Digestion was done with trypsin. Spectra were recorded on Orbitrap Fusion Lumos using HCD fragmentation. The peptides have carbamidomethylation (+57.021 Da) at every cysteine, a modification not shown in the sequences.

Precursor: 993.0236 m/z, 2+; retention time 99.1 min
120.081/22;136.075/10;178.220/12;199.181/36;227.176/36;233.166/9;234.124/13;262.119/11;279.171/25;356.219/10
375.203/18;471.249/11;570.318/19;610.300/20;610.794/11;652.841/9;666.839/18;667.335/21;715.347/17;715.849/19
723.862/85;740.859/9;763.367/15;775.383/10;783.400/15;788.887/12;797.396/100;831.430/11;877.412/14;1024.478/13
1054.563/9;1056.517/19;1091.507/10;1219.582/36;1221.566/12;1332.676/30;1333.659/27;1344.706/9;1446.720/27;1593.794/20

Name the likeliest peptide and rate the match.
  ILEDVKQDDYLNFILF (99%)

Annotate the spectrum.
279.17 y2 +LF, 227.18 b2 +IL, 356.22 b3 +E, 471.25 b4 +D, 570.32 b5 +V, 1056.52 b9, 1219.58 b10 +Y, 610.30 b10(2+), 1332.68 b11 +L, 666.84 b11(2+), 1446.72 b12 +N, 723.86 b12(2+), 1593.79 b13 +F, 797.40 b13(2+), 715.35 b12-NH3(2+), 788.89 b13-NH3(2+), 199.18 a2, 234.12 internal-NF-CO, 262.12 internal-NF, 375.20 internal-LNF, 120.08 immonium F, 136.08 immonium Y, 667.34 b11(2+) iso1, 715.85 b12-NH3(2+) iso1

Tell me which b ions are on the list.
b2, b3, b4, b5, b9, b10, b11, b12 and b13.

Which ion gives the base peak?
The identity of the m/z 797.396 peak is b13(2+): the first 13 residues (ILEDVKQDDYLNF), charge 2+.